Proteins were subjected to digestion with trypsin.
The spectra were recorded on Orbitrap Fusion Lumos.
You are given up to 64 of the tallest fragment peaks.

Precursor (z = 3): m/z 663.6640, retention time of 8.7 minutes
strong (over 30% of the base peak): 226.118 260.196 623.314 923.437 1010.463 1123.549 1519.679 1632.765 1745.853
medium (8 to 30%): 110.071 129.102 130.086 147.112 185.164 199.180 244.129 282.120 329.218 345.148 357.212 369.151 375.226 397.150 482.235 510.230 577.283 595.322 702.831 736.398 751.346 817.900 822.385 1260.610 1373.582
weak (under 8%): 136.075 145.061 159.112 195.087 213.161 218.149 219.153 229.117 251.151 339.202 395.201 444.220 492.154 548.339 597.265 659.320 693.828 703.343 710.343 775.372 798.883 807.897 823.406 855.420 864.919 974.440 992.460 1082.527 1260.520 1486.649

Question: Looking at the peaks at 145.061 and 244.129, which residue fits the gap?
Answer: Observed 99.068, residue mass 99.068, matched to valine (V).

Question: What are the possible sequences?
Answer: GSVILDSGHLSTASSSDDLK
Chance of being right: 99%

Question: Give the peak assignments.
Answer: 147.112 [y1]; 260.196 [y2]; 375.226 [y3]; 577.283 [y5]; 751.346 [y7]; 822.385 [y8]; 923.437 [y9]; 1010.463 [y10]; 1123.549 [y11]; 1260.610 [y12]; 659.320 [y13++]; 702.831 [y14++]; 1519.679 [y15]; 1632.765 [y16]; 1745.853 [y17]; 145.061 [b2]; 244.129 [b3]; 357.212 [b4]; 129.102 [y1-H2O]; 130.086 [y1-NH3]; 992.460 [y10-H2O]; 693.828 [y14-H2O++]; 864.919 [y17-NH3++]; 226.118 [b3-H2O]; 339.202 [b4-H2O]; 798.883 [b17-H2O++]; 329.218 [a4]; 185.164 [internal-VI-CO]; 195.087 [internal-GH]; 213.161 [internal-VI]; 229.117 [internal-LD]; 251.151 [internal-HL]; 282.120 [internal-SGH]; 395.201 [internal-SGHL]; 110.071 [immonium H]